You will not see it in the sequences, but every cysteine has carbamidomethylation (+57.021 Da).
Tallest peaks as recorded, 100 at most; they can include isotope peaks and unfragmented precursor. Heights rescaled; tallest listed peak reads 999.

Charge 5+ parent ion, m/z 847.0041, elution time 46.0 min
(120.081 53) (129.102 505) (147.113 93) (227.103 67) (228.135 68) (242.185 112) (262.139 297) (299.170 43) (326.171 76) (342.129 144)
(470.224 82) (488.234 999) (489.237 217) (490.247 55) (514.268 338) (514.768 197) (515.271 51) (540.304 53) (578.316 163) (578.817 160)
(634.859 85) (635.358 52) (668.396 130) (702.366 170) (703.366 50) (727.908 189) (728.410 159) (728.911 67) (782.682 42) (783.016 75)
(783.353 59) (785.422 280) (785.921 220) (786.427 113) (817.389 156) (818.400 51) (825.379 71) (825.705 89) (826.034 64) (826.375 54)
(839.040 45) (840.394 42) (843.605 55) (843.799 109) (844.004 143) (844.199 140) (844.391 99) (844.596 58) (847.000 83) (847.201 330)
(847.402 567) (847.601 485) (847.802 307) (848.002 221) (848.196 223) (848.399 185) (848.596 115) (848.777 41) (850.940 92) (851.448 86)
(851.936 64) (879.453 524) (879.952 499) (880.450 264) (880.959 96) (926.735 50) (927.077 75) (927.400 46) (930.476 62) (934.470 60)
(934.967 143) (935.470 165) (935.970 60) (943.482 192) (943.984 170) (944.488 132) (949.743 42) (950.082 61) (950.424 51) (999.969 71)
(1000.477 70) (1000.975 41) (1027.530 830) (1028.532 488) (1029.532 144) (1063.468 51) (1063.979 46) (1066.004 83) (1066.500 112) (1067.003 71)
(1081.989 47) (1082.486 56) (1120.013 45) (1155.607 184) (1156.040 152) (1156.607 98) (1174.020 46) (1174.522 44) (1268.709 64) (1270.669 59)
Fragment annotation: 120.081 F immonium | 129.102 y1-H2O | 147.113 y1 | 227.103 internal PE | 242.185 internal IK | 262.139 y2 | 326.171 internal PLD | 342.129 internal PED | 470.224 y4-H2O | 488.234 y4 | 489.237 y4 iso1 | 514.268 y9++ | 514.768 y9++ iso1 | 515.271 y9++ iso2 | 540.304 internal PLDTI | 578.316 y10++ | 578.817 y10++ iso1 | 634.859 y11++ | 635.358 y11++ iso1 | 702.366 y6 | 703.366 y6 iso1 | 727.908 y13++ | 728.410 y13++ iso1 | 728.911 y13++ iso2 | 782.682 b19+++ | 783.016 b19+++ iso1 | 783.353 b19+++ iso2 | 785.422 y14++ | 785.921 y14++ iso1 | 786.427 y14++ iso2 | 817.389 y7 | 847.000 parent^5 | 847.201 parent^5 iso1 | 847.402 parent^5 iso2 | 847.601 parent^5 iso3 | 850.940 y15++ | 851.448 y15++ iso1 | 879.453 y16++ | 879.952 y16++ iso1 | 880.450 y16++ iso2 | 880.959 y16++ iso3 | 930.476 y8 | 934.470 y17-H2O++ | 934.967 y17-NH3++ | 935.470 y17-NH3++ iso1 | 935.970 y17-NH3++ iso2 | 943.482 y17++ | 943.984 y17++ iso1 | 944.488 y17++ iso2 | 1027.530 y9 | 1028.532 y9 iso1 | 1029.532 y9 iso2 | 1268.709 y11
Rank 1: [+43.0058]-KDDTTFDEICVTKMSTRNCQGMDSVIKPLDTIPEDK
Est. probability: 0.90
Modifications: carbamylation on the N-terminus | Theoretical neutral mass: 4229.9589 Da | Precursor error: +6.0 ppm | Cleavages seen: 14 of 35 | Protein match: Cyclin-dependent kinase 14 (CDK14, O94921) | Protein positions: 34-69 | Protein's organism: Homo sapiens | Observed mass: 4229.984 Da | Residues whose order the peaks leave open: K1-C19, S24-V25, T31-I32, P33-E34

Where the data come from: Source species: Homo sapiens. Proteolysis: trypsin. Dissociation method: HCD.